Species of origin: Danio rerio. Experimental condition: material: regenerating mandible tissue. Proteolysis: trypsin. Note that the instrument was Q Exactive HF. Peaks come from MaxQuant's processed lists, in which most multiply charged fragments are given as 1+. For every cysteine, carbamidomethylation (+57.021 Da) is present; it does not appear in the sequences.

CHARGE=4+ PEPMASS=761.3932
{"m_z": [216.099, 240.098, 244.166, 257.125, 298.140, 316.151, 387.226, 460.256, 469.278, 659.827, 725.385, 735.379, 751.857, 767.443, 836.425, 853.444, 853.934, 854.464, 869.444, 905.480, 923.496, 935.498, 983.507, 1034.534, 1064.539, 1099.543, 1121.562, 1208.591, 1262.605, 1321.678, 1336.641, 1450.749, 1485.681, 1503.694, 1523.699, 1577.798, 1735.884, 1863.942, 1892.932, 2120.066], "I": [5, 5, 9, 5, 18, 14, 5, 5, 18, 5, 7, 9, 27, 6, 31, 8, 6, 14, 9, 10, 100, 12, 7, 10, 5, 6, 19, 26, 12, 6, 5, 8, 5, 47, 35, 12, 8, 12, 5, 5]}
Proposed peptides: {"VSEVPQQIHHQPVQQQQQPTQQPQPK": "fairly high, 90%"}
Chemical formula: C131H208N42O42
Mass error: +0.2 ppm
Share of listed intensity explained: 36%
Cleavages seen: 6 of 25
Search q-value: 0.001
Protein: BAG family molecular chaperone regulator 3 (bag3, A0A8M1N1F2)
Precursor neutral mass: 3041.544 Da
Order not fixed by the main ion series: V1-E3, V4-Q15, P19-Q22, P23-Q24, P25-K26
Explained peaks: 244.166 y2; 469.278 y4; 923.496 y8; 316.151 b3; 1735.884 b15; 1863.942 b16; 2120.066 b18; 905.480 y8-H2O; 1034.534 y9-NH3; 298.140 b3-H2O